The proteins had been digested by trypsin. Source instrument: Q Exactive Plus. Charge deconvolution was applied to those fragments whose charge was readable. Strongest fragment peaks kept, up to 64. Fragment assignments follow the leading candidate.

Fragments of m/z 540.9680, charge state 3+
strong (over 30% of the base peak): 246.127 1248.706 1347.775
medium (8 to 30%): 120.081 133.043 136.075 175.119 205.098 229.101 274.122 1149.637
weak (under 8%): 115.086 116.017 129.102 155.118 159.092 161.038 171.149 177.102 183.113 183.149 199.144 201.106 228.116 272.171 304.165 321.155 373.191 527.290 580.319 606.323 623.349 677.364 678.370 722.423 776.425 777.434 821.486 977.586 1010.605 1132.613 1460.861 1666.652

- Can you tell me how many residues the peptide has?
  It contains 14 residues.

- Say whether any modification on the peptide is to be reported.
  Yes. The peptide carries the following: carbamidomethylation on C1.

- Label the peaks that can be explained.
  133.043 -> a1, 136.075 -> imm(Y), 171.149 -> internal VV-CO, 175.119 -> y1, 199.144 -> internal VV, 246.127 -> a2, 274.122 -> b2, 321.155 -> y2-NH3, 373.191 -> b3, 606.323 -> y5-NH3, 623.349 -> y5, 722.423 -> y6, 821.486 -> y7, 977.586 -> y8, 1132.613 -> y10-NH3, 1149.637 -> y10, 1248.706 -> y11, 1347.775 -> y12, 1460.861 -> y13

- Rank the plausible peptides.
  C[Carbamidomethyl]IVVGDRVVTAIYR (high)

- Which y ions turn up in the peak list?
  y1, y5, y6, y7, y8, y10, y11, y12 and y13.

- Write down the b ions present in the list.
  b2 and b3.